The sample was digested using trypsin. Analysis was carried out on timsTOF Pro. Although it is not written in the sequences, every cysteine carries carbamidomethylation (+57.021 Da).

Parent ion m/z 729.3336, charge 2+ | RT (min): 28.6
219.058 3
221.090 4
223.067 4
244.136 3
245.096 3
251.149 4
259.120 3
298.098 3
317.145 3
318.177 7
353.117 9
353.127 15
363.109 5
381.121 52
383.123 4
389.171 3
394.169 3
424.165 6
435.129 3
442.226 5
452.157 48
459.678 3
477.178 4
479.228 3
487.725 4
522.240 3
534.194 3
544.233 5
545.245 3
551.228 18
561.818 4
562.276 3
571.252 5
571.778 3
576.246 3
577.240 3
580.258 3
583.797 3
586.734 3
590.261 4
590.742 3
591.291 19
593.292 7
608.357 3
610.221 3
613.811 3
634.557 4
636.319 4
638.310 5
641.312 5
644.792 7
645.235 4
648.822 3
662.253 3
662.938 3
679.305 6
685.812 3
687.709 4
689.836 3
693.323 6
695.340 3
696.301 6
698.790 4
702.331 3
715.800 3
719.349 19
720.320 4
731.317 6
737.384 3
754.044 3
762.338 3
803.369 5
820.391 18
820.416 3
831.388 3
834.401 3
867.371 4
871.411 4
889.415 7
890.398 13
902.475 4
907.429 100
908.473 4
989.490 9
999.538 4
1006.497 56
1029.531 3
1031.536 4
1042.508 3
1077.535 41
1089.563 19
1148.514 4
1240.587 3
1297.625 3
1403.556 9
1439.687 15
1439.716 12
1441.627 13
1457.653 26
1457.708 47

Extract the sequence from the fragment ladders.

The precursor at m/z 729.3336, charge 2+, has a neutral mass of 1456.653 Da.

y series, reading in from the C-terminus, initial value water plus a proton (19.018):
y? 318.177: +299.159 = a gap that fits L/I + W (order open)
y? 591.291: +273.114 = a gap that fits C(+57.02) + L/I, or S + W (order open)
y? 719.349: +128.058 = Q
y? 820.391: +101.042 = T
y? 907.429: +87.038 = S
y? 1006.497: +99.068 = V
y? 1077.535: +71.038 = A
y? 1240.587: +163.052 = Y
y? 1297.625: +57.038 = G
End of the y ladder to MH+: 160.03 = C(+57.02)

b series read N-terminus first; origin at a proton (1.007):
b? 381.121: +380.114 = an open gap
b? 452.157: +71.036 = A
b? 551.228: +99.071 = V
b? 867.371: +316.143 = a gap that fits C(+57.02) + R (order open)

So far the sequence reads CGYAVSTQ[gap 273.114][gap 299.159], with masses in place of the unread parts.

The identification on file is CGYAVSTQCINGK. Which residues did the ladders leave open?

273.114 = C[+57.0215]I (calculated 273.115)
299.159 = NGK (calculated 299.159)
Peptide mass: 1456.644 Da (calculated).

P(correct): 0.99
Labelled peaks: y8 at 907.429; y9 at 1006.497; b3 at 381.121; b4 at 452.157; y10 at 1077.535; precursor at 1457.653; y6 at 719.349; y5 at 591.291; b5 at 551.228; y7 at 820.391; a3 at 353.127; y8-NH3 at 890.398; y3 at 318.177; y8-H2O at 889.415; a4 at 424.165; y7-NH3 at 803.369; b3-H2O at 363.109; precursor-H2O++ at 720.320; internal-GY at 221.090; b8 at 867.371; internal-STQC at 477.178; y6-NH3 at 702.331; internal-STQ at 317.145; y11 at 1240.587; y12 at 1297.625